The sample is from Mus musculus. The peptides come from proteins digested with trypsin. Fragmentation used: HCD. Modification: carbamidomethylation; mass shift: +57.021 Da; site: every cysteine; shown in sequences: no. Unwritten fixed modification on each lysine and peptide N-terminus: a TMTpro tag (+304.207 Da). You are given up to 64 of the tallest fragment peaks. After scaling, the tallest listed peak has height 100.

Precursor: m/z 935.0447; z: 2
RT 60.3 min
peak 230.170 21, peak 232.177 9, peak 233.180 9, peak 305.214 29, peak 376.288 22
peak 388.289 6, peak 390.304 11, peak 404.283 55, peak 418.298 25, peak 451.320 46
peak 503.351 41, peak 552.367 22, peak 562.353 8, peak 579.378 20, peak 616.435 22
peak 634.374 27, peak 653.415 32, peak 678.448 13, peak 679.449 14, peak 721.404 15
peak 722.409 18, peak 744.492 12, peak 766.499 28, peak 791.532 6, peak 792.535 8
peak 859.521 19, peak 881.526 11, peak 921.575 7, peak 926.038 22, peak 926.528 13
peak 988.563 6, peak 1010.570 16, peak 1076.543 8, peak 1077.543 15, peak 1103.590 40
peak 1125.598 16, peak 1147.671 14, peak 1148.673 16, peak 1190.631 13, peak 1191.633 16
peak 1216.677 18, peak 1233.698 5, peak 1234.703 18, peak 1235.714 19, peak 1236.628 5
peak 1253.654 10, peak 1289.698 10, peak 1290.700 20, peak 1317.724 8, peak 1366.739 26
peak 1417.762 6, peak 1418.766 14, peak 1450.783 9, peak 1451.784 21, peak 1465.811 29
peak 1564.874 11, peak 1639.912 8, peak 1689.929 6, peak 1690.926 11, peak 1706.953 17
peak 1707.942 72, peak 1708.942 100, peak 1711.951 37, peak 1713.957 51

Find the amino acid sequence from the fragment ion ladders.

The precursor appears at m/z 935.0447 with charge 2+; its neutral mass is 1868.075 Da.

y ladder (C-terminus first), start = water + proton (19.018):
y1 451.320: +432.302 = K(+304.21)
y2 552.367: +101.047 = T
y3 653.415: +101.048 = T
y4 766.499: +113.084 = L/I
y5 881.526: +115.027 = D
y6 1010.570: +129.044 = E
y7 1125.598: +115.028 = D
y8 1253.654: +128.056 = Q
y9 1366.739: +113.085 = L/I
y10 1465.811: +99.072 = V
Subtracting the last y ion from MH+: 403.27 = V with the terminal +304.21

The b ladder begins at 1.007 (a proton) and is read from the N-terminus:
b1 404.283: +403.276 = V with the terminal +304.21
b2 503.351: +99.068 = V
b3 616.435: +113.084 = L/I
b4 744.492: +128.057 = Q
b5 859.521: +115.029 = D
b6 988.563: +129.042 = E
b7 1103.590: +115.027 = D
b8 1216.677: +113.087 = L/I
b9 1317.724: +101.047 = T
b10 1418.766: +101.042 = T
Gap from the last b ion to MH+ - H2O: 432.31 = K(+304.21)

Calculated mass 1868.075 Da; matched peptide VVLQDEDITTK. The ladders do not distinguish L from I.

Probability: 99%
Fragment annotation:
ion	m/z
y1	451.320
y2	552.367
y3	653.415
y4	766.499
y5	881.526
y6	1010.570
y7	1125.598
y8	1253.654
y9	1366.739
y10	1465.811
b1	404.283
b2	503.351
b3	616.435
b4	744.492
b5	859.521
b6	988.563
b7	1103.590
b8	1216.677
b9	1317.724
b10	1418.766
y8-NH3	1236.628
a1	376.288
precursor-H2O^2+	926.038
precursor-NH3^2+	926.528
whole tag	305.214